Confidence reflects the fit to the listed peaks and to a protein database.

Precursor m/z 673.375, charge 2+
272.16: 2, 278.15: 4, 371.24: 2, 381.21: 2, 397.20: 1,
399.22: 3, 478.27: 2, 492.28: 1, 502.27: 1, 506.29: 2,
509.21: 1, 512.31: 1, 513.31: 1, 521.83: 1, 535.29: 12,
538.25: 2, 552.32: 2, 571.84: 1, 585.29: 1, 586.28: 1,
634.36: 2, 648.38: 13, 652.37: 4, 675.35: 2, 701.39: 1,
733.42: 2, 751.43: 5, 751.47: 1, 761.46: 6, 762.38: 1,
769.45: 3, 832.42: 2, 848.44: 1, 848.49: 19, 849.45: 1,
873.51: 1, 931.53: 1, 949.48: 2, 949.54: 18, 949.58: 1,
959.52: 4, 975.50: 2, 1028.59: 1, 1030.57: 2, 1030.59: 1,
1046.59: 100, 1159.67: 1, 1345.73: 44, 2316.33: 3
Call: GEIPTSILGTVMK
Probability: 0.65
Competing matches: GEIPTSLLGTVMK (0.35)
Leucine and isoleucine cannot be told apart here.
Peak annotations (first sequence):
| m/z | ion |
|---|---|
| 272.16 | a3 |
| 278.15 | y2 |
| 397.20 | b4 |
| 399.22 | IPTS internal |
| 478.27 | y4 |
| 535.29 | y5 |
| 585.29 | b6 |
| 648.38 | y6 |
| 761.46 | y7 |
| 848.49 | y8 |
| 931.53 | y9-H2O |
| 949.54 | y9 |
| 1028.59 | y10-H2O |
| 1046.59 | y10 |
| 1159.67 | y11 |

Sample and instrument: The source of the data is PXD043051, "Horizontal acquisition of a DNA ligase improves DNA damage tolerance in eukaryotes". Taxon: Adineta vaga. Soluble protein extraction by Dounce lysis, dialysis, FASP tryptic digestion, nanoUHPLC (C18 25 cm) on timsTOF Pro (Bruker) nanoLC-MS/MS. Recorded for this sample: material: whole animal soluble protein extract. Digestion protease: trypsin. Mass spectrometer: timsTOF Pro.